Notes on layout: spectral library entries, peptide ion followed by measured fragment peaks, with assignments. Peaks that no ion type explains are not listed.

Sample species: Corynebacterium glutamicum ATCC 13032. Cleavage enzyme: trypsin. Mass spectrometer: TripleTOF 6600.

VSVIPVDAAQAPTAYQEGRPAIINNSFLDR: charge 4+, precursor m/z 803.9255
120.0820(122) immonium F, 136.0770(242) immonium Y, 169.1004(161) b2-18
169.1356(352) int. PV-28, 175.1209(672) y1, 187.1118(275) b2
197.1278(278) int. PV, 200.1046(216) int. AQ, 252.1364(130) int. APT-18
268.1669(999) b3-18, 270.1479(169) int. APT, 271.1441(167) int. AAQ
273.1245(117) y2-17, 286.1783(304) b3, 312.1566(890) int. PVD
383.1927(393) int. PVDA, 386.1959(186) y3-17, 403.2238(100) y3
550.3030(129) y4, 582.2914(285) int. PVDAAQ, 710.4124(100) b7
751.3726(154) y6, 865.4322(238) y7, 978.5019(153) y8
1162.6030(103) y10, 1241.6785(180) y11-18, 1259.6737(776) y11
1455.7406(136) y27-17^2, 1584.8105(118) y14-17, 1601.8553(99) y14
1964.0289(180) y17, 2065.0510(111) y18, 2145.1138(141) y19-17
2162.1165(542) y19, 2233.1328(185) y20
ID confidence: confident, 99%

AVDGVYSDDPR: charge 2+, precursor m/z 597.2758
143.1183(400) a2, 175.1201(212) y1, 255.1492(146) y2-17
272.1737(999) y2, 343.1628(65) b4, 366.1296(31) int. YSD
589.2579(16) y5, 752.3207(48) y6, 908.4211(17) y8
1023.4464(33) y9
ID confidence: confident, 99%

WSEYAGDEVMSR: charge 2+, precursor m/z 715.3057
159.0931(999) immonium W, 380.1446(92) int. SEY, 393.1901(92) y3
492.2647(231) y4, 621.3006(367) y5, 793.3631(184) y7
864.4017(336) y8, 1027.4552(486) y9, 1156.4955(122) y10
ID confidence: confident, 99%

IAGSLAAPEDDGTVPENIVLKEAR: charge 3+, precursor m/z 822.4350
157.1332(106) a2, 227.1021(136) int. PE, 246.1560(122) y2
258.1425(44) int. KE, 311.1746(65) b4-18, 341.1464(65) int. PEN
342.1273(185) int. PED, 355.1982(34) int. GTVP, 375.1943(43) y3
454.2276(162) int. PENI, 457.1540(115) int. PEDD, 486.2736(38) y4-17
503.2883(49) y4, 553.2979(82) int. PENIV, 615.2292(49) int. PEDDGT
616.3817(113) y5, 715.4478(136) y6, 828.5164(47) y7
942.5781(67) y8, 1071.6279(55) y9, 1151.6335(110) y10-17
1168.6650(999) y10, 1267.7609(76) y11, 1425.8119(136) y13
1540.8145(38) y14, 1655.8521(81) y15
ID confidence: probable, 95%

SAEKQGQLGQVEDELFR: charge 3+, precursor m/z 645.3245
120.0813(225) immonium F, 131.0819(585) a2, 175.1193(474) y1
245.0789(243) int. ED, 305.1586(261) y2-17, 322.1891(130) y2
386.2021(189) int. EKQ, 435.2747(232) y3, 547.2841(95) y4-17
564.3110(716) y4, 677.3301(95) b13-17^2, 679.3372(520) y5
712.3279(100) b7-17, 729.3553(303) b7, 790.3676(102) y6-18
808.3840(999) y6, 899.4670(130) b9, 907.4536(711) y7
967.4852(100) p^2, 1018.4882(250) y8-17, 1075.5100(164) y9-17
1092.5323(299) y9, 1205.6107(158) y10
ID confidence: confident, 99%

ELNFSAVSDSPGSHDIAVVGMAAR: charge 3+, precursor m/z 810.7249
110.0719(283) immonium H, 120.0815(536) immonium F, 158.0917(143) y1-17
215.1387(796) a2, 234.1234(215) int. NF-28, 243.1320(191) b2
262.1189(259) int. NF, 300.1622(146) y3-17, 339.1693(418) b3-18
389.1652(116) int. VSDS, 505.2600(358) y5, 604.3203(429) y6
690.8575(185) y14^2, 703.3928(453) y7, 774.4311(692) y8
887.5204(999) y9, 1002.5396(913) y10, 1139.5892(358) y11
1226.6459(331) y12, 1283.6415(507) y13, 1380.7302(545) y14
1669.7794(198) y17
ID confidence: confident, 99%